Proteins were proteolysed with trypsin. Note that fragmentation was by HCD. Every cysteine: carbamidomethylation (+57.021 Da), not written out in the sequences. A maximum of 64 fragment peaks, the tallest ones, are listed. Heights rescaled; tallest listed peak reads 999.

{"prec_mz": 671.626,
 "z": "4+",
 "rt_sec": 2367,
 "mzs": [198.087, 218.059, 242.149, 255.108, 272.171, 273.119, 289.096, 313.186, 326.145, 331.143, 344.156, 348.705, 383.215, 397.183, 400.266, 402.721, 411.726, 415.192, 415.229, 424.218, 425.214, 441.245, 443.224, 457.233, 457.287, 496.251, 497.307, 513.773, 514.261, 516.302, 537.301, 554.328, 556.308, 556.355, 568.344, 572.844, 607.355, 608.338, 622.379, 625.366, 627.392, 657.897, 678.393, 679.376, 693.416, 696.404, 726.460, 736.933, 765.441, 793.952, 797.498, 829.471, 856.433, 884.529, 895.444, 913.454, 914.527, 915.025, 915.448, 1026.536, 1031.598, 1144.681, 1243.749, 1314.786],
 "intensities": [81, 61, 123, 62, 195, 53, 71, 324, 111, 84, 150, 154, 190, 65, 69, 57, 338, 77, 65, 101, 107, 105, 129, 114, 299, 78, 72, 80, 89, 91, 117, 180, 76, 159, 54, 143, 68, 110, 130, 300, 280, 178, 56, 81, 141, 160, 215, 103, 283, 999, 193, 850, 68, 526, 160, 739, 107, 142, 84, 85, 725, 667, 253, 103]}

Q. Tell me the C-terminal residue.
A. Arginine, written R.

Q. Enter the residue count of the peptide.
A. Its length is 28 residues.

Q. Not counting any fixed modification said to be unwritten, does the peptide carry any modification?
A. No, none.

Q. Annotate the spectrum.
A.
272.17 y2
400.27 y3
457.29 y4
556.36 y5
627.39 y6
726.46 y7
797.50 y8
884.53 y9
1031.60 y10
516.30 y10^2
1144.68 y11
572.84 y11^2
1243.75 y12
622.38 y12^2
1314.79 y13
657.90 y13^2
693.42 y14^2
736.93 y15^2
765.44 y16^2
793.95 y17^2
829.47 y18^2
914.53 y20^2
313.19 b3
441.25 b4
554.33 b5
625.37 b6
696.40 b7
856.43 b8
913.45 b9
1026.54 b10
424.22 b4-NH3
537.30 b5-NH3
607.36 b6-H2O
608.34 b6-NH3
678.39 b7-H2O
679.38 b7-NH3
895.44 b9-H2O
218.06 int. CG
242.15 int. LQ
273.12 int. AGGS
289.10 int. ACG
331.14 int. CGL
915.03 y20^2 13C

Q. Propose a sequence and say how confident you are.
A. QALQLAACGLAGGSAAVLFSAVAVGKPR
Probability correct: 0.99

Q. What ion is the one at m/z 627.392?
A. What appears at m/z 627.392 is y6, namely the last 6 residues (AVGKPR), charge 1+.

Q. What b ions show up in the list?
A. b3, b4, b5, b6, b7, b8, b9 and b10.